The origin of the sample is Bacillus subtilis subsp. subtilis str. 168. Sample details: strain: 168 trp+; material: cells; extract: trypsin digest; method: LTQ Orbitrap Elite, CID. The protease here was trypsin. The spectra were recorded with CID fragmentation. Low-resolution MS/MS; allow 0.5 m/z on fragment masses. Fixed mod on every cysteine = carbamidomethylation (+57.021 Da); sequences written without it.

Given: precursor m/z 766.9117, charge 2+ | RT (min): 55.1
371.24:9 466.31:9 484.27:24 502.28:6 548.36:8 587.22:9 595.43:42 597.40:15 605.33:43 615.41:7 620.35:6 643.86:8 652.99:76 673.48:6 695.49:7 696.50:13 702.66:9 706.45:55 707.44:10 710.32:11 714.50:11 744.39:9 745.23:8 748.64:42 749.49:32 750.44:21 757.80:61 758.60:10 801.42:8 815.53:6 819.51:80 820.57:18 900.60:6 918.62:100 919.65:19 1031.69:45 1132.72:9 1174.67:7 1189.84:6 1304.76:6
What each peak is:
y5: 548.36
y6: 605.33
y7: 706.45
y8: 819.51
y9: 918.62
y10: 1031.69
y11: 1132.72
y12: 1189.84
y12++: 595.43
y13: 1304.76
y13++: 652.99
y14++: 710.32
b5: 502.28
b6: 615.41
b7: 714.50
y8-H2O: 801.42
y13-H2O++: 643.86
b5-H2O: 484.27
b6-H2O: 597.40
b7-H2O: 696.50
prec-H2O++: 757.80
y7 isotope: 707.44
y8 isotope: 820.57
y9 isotope: 919.65
Leading candidate: LDDGTIVLTGSEGKK - 0.99
PTMs: none; Calculated mass: 1531.8094 Da; Bond coverage: 10 of 14; From protein: Ferredoxin--NADP reductase 1 (ycgT, O31475); Residues: 96-110; Precursor neutral mass: 1531.809 Da; Order taken from the database: S11-K15